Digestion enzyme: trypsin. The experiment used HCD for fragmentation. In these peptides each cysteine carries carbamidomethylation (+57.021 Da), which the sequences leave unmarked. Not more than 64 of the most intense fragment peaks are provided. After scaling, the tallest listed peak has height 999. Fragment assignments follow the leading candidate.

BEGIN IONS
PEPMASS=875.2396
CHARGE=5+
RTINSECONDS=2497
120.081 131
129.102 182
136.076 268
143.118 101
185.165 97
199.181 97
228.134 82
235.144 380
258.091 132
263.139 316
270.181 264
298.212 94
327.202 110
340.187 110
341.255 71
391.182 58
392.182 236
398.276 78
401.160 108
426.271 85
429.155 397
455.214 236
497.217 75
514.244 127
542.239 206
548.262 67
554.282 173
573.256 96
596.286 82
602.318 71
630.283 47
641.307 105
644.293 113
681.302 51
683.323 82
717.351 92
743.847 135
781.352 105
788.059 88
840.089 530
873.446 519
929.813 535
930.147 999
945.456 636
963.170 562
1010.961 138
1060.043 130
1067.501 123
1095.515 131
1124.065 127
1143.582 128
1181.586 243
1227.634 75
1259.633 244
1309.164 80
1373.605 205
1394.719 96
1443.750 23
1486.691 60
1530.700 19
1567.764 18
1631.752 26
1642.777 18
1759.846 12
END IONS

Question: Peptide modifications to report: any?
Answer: Yes. To be listed: oxidation on M38.

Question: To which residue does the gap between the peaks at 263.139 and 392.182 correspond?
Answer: gap=129.043; residue=glutamate (E); residue mass=129.043

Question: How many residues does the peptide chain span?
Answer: Residue count: 39.

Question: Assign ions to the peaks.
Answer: 573.256 y4, 644.293 y5, 781.352 y6, 391.182 y6(2+), 630.283 y10(2+), 1530.700 y13, 1631.752 y14, 1759.846 y15, 1060.043 y18(2+), 1124.065 y19(2+), 1181.586 y20(2+), 788.059 y20(3+), 1259.633 y22(2+), 840.089 y22(3+), 1309.164 y23(2+), 929.813 y25(3+), 1443.750 y26(2+), 263.139 b2, 392.182 b3, 602.318 b5, 945.456 b8, 1373.605 b12, 1486.691 b13, 1642.777 b15, 717.351 y6-64, 1567.764 y14-64, 1227.634 y22-64(2+), 235.144 a2, 228.134 internal-NI, 258.091 internal-PC, 270.181 internal-IVG, 327.202 internal-NIV, 340.187 internal-EPI, 341.255 internal-LVK, 429.155 internal-PCGN, 455.214 internal-PIED, 542.239 internal-PCGNI, 554.282 internal-PIEDV, 641.307 internal-PCGNIV, 120.081 F immonium, 136.076 Y immonium, 930.147 y25(3+)+i

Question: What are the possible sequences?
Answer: {"YVEPIEDVPCGNIVGLVGVDQFLVKTGTITTFEHAHNM[Oxidation]R": "99%"}

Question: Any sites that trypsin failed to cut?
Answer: The enzyme failed to cut after K25, giving a count of 1.